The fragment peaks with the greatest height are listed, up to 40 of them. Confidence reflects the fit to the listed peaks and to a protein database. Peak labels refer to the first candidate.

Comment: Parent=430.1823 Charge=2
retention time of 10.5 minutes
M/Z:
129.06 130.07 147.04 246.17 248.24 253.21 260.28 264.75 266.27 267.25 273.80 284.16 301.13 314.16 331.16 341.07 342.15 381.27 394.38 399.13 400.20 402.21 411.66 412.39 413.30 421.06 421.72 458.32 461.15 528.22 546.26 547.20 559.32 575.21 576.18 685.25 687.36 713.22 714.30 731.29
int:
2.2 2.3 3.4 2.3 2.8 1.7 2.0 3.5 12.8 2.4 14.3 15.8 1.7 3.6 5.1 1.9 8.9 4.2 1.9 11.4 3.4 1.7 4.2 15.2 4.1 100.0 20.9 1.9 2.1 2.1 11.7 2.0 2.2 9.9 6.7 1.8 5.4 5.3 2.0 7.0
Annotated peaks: 147.04: y1 +K | 284.16: y2 +H | 399.13: y3 +D | 546.26: y4 +F | 273.80: y4(2+) | 331.16: y5(2+) +D | 314.16: b3 +[Gln->pyro-Glu]-QSD | 461.15: b4 +F | 576.18: b5 +D | 713.22: b6 +H | 129.06: y1-18 | 130.07: y1-17 | 266.27: y2-18 | 381.27: y3-18 | 528.22: y4-18 | 731.29: y6-17 | 421.06: prec-18(2+) | 400.20: y3+i | 547.20: y4+i | 714.30: b6+i
Sequence: [Gln->pyro-Glu]-QSDFDHK [near certain]
Elemental formula: C37H50N10O14 | Error: -0.9 ppm | Matched intensity: 69% | Backbone bonds with an ion: 5 of 6 | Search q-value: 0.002 | Protein's organism: Butyrivibrio fibrisolvens | Neutral mass: 858.350 Da

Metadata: Cell pellets sonicated, proteins separated by SDS-PAGE with in-gel digestion, or S-Trap plus basic pH reversed-phase fractionation for pairwise pellets; supernatants enriched with StrataClean beads then gel. C18 nanoLC, CID data-dependent MS/MS on LTQ Orbitrap, Velos Pro or Elite. Sample conditions: medium: YCFA medium. Proteins were proteolysed with trypsin. Peptides were fragmented with CID. The fragment scans are low resolution (about ±0.5 m/z).